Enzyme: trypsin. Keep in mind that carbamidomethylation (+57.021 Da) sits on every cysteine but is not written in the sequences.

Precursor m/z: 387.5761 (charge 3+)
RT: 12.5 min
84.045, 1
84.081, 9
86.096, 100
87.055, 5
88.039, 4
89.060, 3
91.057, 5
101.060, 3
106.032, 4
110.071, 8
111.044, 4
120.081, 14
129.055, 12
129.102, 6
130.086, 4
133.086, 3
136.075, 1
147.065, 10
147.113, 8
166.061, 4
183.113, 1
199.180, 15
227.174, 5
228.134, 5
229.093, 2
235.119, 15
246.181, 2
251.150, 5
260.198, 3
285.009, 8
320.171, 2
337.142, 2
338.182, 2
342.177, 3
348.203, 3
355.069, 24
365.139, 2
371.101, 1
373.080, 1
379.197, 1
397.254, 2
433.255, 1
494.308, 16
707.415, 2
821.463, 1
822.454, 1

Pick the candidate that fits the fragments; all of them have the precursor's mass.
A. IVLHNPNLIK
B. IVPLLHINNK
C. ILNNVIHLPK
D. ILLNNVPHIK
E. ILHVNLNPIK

ILLNNVPHIK, listed as D. Matches (b and y ions) = 2 for A, 1 for B, 3 for C, 7 for D and 3 for E.

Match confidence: 99%
Labelled peaks: 86.096 is imm L/I | 494.308 is y4 | 199.180 is a2 | 235.119 is internal PH | 84.081 is imm K-NH3 | 110.071 is imm H | 147.113 is y1 | 129.102 is y1-H2O | 227.174 is b2 | 251.150 is internal HI | 87.055 is imm N | 228.134 is internal LN | 130.086 is y1-NH3 | 348.203 is internal PHI | 260.198 is y2 | 342.177 is internal LNN | 397.254 is y3 | 229.093 is internal NN | 707.415 is y6 | 821.463 is y7